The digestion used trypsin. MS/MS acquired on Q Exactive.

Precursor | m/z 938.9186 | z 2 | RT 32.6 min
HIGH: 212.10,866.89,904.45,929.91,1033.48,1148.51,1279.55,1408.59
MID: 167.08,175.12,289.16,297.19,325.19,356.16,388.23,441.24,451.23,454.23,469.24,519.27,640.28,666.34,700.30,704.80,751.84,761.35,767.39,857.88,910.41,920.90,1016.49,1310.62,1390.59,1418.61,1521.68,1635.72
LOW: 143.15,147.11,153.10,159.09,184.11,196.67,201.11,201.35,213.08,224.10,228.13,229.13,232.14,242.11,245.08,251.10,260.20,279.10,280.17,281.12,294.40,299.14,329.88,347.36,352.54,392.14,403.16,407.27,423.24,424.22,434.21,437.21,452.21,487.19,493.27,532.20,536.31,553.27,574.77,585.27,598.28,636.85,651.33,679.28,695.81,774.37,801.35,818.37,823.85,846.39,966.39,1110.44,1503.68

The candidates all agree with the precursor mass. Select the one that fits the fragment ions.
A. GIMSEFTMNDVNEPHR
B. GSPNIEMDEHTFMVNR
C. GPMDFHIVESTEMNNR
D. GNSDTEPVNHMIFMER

B (GSPNIEMDEHTFMVNR). Per candidate, the matched b and y ions number 2 for A, 25 for B, 3 for C and 2 for D.

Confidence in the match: 0.99
Fragment assignments: 175.12 -> y1; 184.11 -> internal PN-28; 212.10 -> internal PN; 224.10 -> b3-18; 228.13 -> internal NI; 242.11 -> b3; 245.08 -> internal DE; 289.16 -> y2; 299.14 -> internal SPN; 325.19 -> internal PNI; 356.16 -> b4; 388.23 -> y3; 441.24 -> a5; 451.23 -> b5-18; 452.21 -> b5-17; 454.23 -> internal PNIE; 469.24 -> b5; 519.27 -> y4; 574.77 -> y9^2+; 585.27 -> internal PNIEM; 598.28 -> b6; 640.28 -> y10^2+; 666.34 -> y5; 695.81 -> y11-18^2+; 700.30 -> internal PNIEMD; 704.80 -> y11^2+; 761.35 -> y12^2+; 767.39 -> y6; 818.37 -> y13^2+; 857.88 -> y14-18^2+; 866.89 -> y14^2+; 904.45 -> y7; 910.41 -> y15^2+; 929.91 -> precursor-18^2+; 1033.48 -> y8; 1110.44 -> b10; 1148.51 -> y9; 1279.55 -> y10; 1390.59 -> y11-18; 1408.59 -> y11; 1503.68 -> y12-18; 1521.68 -> y12; 1635.72 -> y13